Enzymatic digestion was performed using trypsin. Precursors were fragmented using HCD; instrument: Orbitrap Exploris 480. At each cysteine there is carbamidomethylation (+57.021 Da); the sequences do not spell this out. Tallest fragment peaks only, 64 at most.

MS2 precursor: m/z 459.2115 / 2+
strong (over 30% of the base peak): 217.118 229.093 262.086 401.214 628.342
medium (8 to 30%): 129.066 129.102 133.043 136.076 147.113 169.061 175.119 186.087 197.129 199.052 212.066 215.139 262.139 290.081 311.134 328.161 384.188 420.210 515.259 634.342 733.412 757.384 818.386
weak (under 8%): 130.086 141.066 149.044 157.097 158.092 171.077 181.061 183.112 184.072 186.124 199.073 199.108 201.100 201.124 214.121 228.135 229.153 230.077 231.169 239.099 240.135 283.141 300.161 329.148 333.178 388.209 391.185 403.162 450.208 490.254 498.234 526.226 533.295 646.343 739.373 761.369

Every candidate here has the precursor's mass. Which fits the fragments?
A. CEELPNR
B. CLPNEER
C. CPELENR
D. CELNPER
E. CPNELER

Option: D; peptide: CELNPER. b and y ion matches: 4 for A, 2 for B, 2 for C, 7 for D and 2 for E.

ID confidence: confident
Peak assignments:
* 175.12 = y1
* 401.21 = y3
* 515.26 = y4
* 628.34 = y5
* 757.38 = y6
* 290.08 = b2
* 403.16 = b3
* 158.09 = y1-NH3
* 384.19 = y3-NH3
* 498.23 = y4-NH3
* 739.37 = y6-H2O
* 133.04 = a1
* 262.09 = a2
* 450.21 = precursor-H2O^2